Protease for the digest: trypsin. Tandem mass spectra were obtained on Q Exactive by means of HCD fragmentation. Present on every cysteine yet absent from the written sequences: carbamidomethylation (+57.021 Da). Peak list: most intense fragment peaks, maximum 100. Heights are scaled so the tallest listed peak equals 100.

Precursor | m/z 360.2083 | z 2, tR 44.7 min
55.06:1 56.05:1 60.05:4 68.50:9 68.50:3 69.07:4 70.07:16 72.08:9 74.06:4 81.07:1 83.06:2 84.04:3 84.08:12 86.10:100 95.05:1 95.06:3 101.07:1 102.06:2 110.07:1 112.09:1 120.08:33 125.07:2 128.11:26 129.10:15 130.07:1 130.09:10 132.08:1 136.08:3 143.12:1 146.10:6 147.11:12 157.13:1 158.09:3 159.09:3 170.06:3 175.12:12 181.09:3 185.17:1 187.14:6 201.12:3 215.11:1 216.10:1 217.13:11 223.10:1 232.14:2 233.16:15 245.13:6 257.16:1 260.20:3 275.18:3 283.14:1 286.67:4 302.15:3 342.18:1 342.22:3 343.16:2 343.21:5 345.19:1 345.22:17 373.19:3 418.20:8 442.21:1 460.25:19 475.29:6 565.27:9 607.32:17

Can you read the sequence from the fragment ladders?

Converting the precursor at m/z 360.2083 (2+) to neutral mass gives 718.402 Da.

Start at 19.018 (water plus a proton) and follow the y series from the C-terminus:
y1 147.11: +128.09 = K
y2 260.20: +113.09 = L/I
y 475.29: +215.09 = possibly N + T, or Q + S (order not shown)
Difference between MH+ and the last y ion: 244.12 = possibly F + P, or L/I + M (order not shown)

b ladder from the N-terminus, baseline proton = 1.007:
b2 245.13: +244.12 = possibly F + P, or L/I + M (order not shown)
b3 302.15: +57.02 = G
b4 373.19: +71.04 = A
From the final b ion to the whole peptide (MH+ minus water): 328.21 = residues not identified by this step

Given the precursor mass, the b ion at 373.19 and the y ion at 260.20 break bonds that are 87.03 apart: S

The steps fix <gap 244.12>GASLK, where a mass stands for residues that they leave open. Any L could be I.

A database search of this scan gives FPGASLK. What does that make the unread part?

The gap of 244.12 is FP, calculated 244.121.
Calculated mass 718.401 Da; observed 718.402 Da.

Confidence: very strong
Peak identities:
| m/z | ion |
|---|---|
| 147.11 | y(1) |
| 260.20 | y(2) |
| 475.29 | y(5) |
| 286.67 | y(6)++ |
| 245.13 | b(2) |
| 302.15 | b(3) |
| 373.19 | b(4) |
| 129.10 | y(1)-H2O |
| 130.09 | y(1)-NH3 |
| 201.12 | y(4)-NH3++ |
| 442.21 | b(5)-H2O |
| 217.13 | a(2) |
| 216.10 | internal GAS |
| 60.05 | immonium S |
| 70.07 | immonium P |
| 84.08 | immonium K-NH3 |
| 86.10 | immonium L/I |
| 120.08 | immonium F |